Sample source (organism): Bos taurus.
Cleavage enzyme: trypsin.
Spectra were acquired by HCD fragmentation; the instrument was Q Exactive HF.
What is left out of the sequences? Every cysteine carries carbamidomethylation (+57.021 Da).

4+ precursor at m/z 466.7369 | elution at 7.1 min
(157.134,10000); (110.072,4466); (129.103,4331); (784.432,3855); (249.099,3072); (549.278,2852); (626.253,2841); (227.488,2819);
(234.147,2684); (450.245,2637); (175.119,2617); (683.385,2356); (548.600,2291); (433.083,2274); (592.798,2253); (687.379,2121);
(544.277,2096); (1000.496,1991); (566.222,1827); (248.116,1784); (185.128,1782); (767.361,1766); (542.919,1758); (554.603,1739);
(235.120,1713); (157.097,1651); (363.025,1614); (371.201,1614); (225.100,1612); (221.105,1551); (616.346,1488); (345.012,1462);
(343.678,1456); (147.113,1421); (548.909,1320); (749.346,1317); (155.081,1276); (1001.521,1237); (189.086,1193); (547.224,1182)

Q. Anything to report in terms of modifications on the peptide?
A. No.

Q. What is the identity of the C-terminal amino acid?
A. Lysine, K.

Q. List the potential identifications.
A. ALQHTESPSETSKPHSK
Confidence in the match: 0.99

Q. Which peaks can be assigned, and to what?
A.
| m/z | ion |
|---|---|
| 110.07 | imm. H |
| 129.10 | y1-H2O |
| 147.11 | y1 |
| 157.13 | a2 |
| 185.13 | b2 |
| 189.09 | int(TS) |
| 225.10 | int(HS) |
| 234.15 | y2 |
| 235.12 | int(PH) |
| 371.20 | y3 |
| 450.25 | b4 |
| 549.28 | y10++ |
| 592.80 | y11++ |
| 683.39 | y6 |
| 749.35 | b7-H2O |
| 767.36 | b7 |
| 784.43 | y7 |
| 1000.50 | y9 |

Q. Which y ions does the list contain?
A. y1, y2, y3, y6, y7, y9, y10 and y11.

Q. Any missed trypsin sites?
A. Missed cleavages: none.

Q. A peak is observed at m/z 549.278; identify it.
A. It is y10++ at m/z 549.278: the last 10 residues (PSETSKPHSK), charge 2+.